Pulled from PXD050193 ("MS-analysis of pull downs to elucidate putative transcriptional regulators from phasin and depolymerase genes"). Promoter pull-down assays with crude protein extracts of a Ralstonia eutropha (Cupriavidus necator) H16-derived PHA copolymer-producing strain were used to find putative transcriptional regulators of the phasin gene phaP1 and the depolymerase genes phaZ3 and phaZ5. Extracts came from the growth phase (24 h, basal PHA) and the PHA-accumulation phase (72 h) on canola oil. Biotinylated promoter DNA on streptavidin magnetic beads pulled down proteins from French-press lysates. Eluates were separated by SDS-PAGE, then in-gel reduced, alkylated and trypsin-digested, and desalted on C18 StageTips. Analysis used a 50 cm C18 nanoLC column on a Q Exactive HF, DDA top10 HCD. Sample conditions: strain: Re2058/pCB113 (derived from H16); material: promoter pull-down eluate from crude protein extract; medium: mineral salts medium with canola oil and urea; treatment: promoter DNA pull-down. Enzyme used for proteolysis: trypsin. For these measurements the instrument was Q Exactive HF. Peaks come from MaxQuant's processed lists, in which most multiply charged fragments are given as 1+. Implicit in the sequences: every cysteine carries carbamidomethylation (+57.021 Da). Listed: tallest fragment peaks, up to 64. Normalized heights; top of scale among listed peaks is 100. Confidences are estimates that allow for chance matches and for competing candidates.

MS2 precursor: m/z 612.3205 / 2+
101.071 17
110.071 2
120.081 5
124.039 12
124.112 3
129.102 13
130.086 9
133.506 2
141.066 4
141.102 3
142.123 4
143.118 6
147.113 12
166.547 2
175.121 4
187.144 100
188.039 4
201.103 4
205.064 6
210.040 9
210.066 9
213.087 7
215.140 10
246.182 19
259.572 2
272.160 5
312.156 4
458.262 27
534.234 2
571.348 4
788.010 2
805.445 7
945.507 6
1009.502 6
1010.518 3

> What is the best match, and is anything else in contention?
TIGM(ox)SFLPDVK [99%]

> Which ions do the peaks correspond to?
{"120.081": "imm(F)", "129.102": "y1-H2O", "130.086": "y1-NH3", "147.113": "y1", "187.144": "a2", "205.064": "internal-GM(ox)", "213.087": "internal-PD", "215.140": "b2", "246.182": "y2", "272.160": "b3", "312.156": "internal-PDV", "458.262": "y4", "571.348": "y5", "805.445": "y7", "945.507": "y9-CH4SO", "1009.502": "y9"}

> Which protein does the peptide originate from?
UvrABC system protein A (uvrA2, Q0K0W6), residues 1741 to 1751.

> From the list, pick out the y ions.
y1, y2, y4, y5, y7 and y9.

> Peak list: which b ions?
b2 and b3.

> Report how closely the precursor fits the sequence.
The m/z should be 612.3207 in theory, so the error is -0.3 ppm.